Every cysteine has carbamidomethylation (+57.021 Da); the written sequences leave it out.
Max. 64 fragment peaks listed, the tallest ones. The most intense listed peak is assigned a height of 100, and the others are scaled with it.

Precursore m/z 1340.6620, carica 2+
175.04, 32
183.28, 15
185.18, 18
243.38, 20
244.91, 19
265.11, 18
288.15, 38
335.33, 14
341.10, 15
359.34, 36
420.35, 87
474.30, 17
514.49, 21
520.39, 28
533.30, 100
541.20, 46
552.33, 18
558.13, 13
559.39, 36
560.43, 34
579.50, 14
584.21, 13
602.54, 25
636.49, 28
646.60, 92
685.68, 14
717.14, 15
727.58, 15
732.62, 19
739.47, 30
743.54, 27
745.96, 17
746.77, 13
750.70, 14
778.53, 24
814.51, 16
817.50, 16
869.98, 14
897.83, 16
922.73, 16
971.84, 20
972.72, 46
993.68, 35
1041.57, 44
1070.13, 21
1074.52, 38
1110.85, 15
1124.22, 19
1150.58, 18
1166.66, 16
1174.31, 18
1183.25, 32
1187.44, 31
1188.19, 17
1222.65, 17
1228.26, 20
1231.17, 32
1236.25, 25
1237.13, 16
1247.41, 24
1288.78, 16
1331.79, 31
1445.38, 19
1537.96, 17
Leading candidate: TGEATVLAAEGQFTDAM(+15.99)PEVLIGSTR, probability 90%
Elemental formula: C114H186N30O42S
Mass error: +1.2 ppm
Cleavages seen: 10 of 25
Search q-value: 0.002
From protein: Formaldehyde activating enzyme homolog (fae, A0A2N9AUZ8)
Location: 11-36
Peaks accounted for: 175.04 -> y1, 420.35 -> y4, 533.30 -> y5, 646.60 -> y6, 971.84 -> y9, 288.15 -> b3, 359.34 -> b4, 559.39 -> b6, 743.54 -> b8, 814.51 -> b9, 727.58 -> y7-H2O, 341.10 -> b4-H2O, 1331.79 -> prec-H2O 2+

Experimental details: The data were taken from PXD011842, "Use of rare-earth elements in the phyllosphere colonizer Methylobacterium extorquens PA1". Sample origin: Methylorubrum extorquens PA1. The protein sample was treated with trypsin for digestion. Run on Orbitrap Fusion, fragmented with HCD. Expect fragment mass errors of up to 0.5 m/z.